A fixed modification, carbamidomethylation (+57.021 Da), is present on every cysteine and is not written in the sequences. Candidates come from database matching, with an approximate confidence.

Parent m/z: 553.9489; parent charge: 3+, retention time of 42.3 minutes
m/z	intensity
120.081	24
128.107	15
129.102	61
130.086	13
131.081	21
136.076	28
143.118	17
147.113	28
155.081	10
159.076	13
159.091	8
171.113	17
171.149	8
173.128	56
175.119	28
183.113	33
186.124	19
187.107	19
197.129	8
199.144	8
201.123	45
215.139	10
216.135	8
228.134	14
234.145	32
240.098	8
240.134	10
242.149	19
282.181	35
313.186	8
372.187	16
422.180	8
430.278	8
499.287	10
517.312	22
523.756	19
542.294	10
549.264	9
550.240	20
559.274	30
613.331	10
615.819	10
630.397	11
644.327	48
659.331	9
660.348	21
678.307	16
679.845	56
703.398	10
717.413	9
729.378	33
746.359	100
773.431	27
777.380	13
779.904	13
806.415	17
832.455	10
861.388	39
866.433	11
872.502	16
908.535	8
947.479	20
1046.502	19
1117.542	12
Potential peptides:
1. KEQLQQQVEEWSK: 90%
Formula: C72H114N20O25; Monoisotopic mass: 1658.8264 Da; Mass error: -0.9 ppm; Matched intensity: 17%; Backbone bonds with an ion: 6 of 12
Ion assignments:
120.081	24	?
128.107	15	?
129.102	61	y(1)-H2O+
130.086	13	y(1)-NH3+
131.081	21	?
136.076	28	?
143.118	17	?
147.113	28	y(1)+
155.081	10	?
159.076	13	?
159.091	8	immonium W
171.113	17	?
171.149	8	?
173.128	56	?
175.119	28	?
183.113	33	?
186.124	19	?
187.107	19	?
197.129	8	?
199.144	8	?
201.123	45	?
215.139	10	?
216.135	8	y(2)-H2O+
228.134	14	?
234.145	32	y(2)+
240.098	8	?
240.134	10	b(2)-H2O+
242.149	19	?
282.181	35	?
313.186	8	?
372.187	16	?
422.180	8	?
430.278	8	?
499.287	10	b(4)+
517.312	22	?
523.756	19	?
542.294	10	?
549.264	9	y(4)+
550.240	20	?
559.274	30	?
613.331	10	?
615.819	10	?
630.397	11	?
644.327	48	?
659.331	9	?
660.348	21	?
678.307	16	y(5)+
679.845	56	?
703.398	10	?
717.413	9	?
729.378	33	?
746.359	100	?
773.431	27	?
777.380	13	y(6)+
779.904	13	?
806.415	17	?
832.455	10	?
861.388	39	?
866.433	11	b(7)-NH3+
872.502	16	?
908.535	8	?
947.479	20	?
1046.502	19	?
1117.542	12	?
Likely interfering peptide: VTVAGLAGKDPVQCSR (3+), giving y(1)+ = 175.119; b(2)+ = 201.123; y(3)+ = 422.180; y(4)+ = 550.240; y(6)+ = 746.359; y(7)+ = 861.388; y(9)+ = 1046.502; y(10)+ = 1117.542

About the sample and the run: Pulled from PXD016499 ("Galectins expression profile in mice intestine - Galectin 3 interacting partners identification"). The biological material was derived from Mus musculus. Experimental condition: strain: C57BL/6; material: jejunum enterocytes. The digesting enzyme was trypsin. The peptide ions were fragmented by HCD.